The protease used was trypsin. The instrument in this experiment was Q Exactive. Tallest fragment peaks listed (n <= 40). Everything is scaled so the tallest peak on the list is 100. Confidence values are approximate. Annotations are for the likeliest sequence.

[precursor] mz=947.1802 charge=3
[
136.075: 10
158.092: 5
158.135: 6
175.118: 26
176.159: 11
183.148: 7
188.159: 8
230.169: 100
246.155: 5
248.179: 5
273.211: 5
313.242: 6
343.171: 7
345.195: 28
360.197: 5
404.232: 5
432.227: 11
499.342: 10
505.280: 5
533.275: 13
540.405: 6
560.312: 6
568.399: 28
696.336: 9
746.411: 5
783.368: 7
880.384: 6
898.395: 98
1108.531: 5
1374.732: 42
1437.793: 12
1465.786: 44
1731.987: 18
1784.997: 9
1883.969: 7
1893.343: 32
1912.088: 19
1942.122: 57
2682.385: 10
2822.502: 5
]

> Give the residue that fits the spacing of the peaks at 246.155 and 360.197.
The two peaks differ by 114.042; this matches asparagine (N), residue mass 114.043.

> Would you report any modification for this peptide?
Modified: yes (a TMT 6/10/11-plex tag on the N-terminus and a TMT 6/10/11-plex tag on K9).

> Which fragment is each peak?
175.12 is y1 +R, 246.16 is y2 +A, 360.20 is y3 +N, 560.31 is y5 +TV, 746.41 is y7 +SV, 1374.73 is y13, 1731.99 is y14 +K[+229.1629], 1942.12 is y16 +PI, 345.20 is b1 +[+229.1629]-D, 432.23 is b2 +S, 533.28 is b3 +T, 696.34 is b4 +Y, 783.37 is b5 +S, 898.40 is b6 +D, 1108.53 is b8 +PI, 1465.79 is b9 +K[+229.1629], 1883.97 is b13, 158.09 is y1-NH3, 343.17 is y3-NH3, 880.38 is b6-H2O, 404.23 is a2, 505.28 is a3, 1437.79 is a9, 568.40 is int(PIK[+229.1629]), 136.08 is imm. Y, 230.17 is whole tag

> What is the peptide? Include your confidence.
{"[+229.1629]-DSTYSDPIK[+229.1629]PSSFPLSVTVNAR": 0.99}

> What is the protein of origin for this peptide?
ZP domain-containing protein (NEMVEDRAFT_v1g211658, A7SFX2), residues 125 to 146.